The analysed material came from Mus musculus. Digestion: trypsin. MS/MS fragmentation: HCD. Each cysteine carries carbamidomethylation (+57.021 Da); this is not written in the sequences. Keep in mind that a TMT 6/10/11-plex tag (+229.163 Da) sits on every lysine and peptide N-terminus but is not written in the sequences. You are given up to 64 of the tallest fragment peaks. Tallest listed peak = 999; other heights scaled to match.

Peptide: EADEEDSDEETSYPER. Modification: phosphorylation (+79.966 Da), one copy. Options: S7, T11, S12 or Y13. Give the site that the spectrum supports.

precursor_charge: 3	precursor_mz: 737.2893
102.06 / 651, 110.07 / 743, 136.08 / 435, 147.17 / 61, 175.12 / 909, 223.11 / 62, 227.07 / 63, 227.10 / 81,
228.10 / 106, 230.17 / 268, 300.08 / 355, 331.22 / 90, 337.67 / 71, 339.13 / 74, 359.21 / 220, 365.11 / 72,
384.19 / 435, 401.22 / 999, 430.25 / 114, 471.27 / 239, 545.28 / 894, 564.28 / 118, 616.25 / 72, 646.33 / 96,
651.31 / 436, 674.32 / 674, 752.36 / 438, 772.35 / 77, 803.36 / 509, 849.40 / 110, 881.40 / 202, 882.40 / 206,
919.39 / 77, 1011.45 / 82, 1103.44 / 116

The modified site is S7, giving EADEEDS(ph)DEETSYPER. The assignment to S7 agrees with y6 at 752.36 and y7 at 881.40, while the assignment to T11 does not. Judged by y5 at 651.31, y6 at 752.36 and y7 at 881.40, the fit is to S7 and not to S12. Compatible with y5 at 651.31, y6 at 752.36 and y7 at 881.40: S7. Not compatible: Y13.

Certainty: high, 99%
Fragment annotation: 175.12 (y1); 401.22 (y3); 564.28 (y4); 651.31 (y5); 752.36 (y6); 881.40 (y7); 359.21 (b1); 430.25 (b2); 545.28 (b3); 674.32 (b4); 803.36 (b5); 384.19 (y3-NH3); 331.22 (a1); 646.33 (a4); 227.10 (int(PE)); 102.06 (imm. E); 136.08 (imm. Y); 230.17 (whole tag); 882.40 (y7 13C)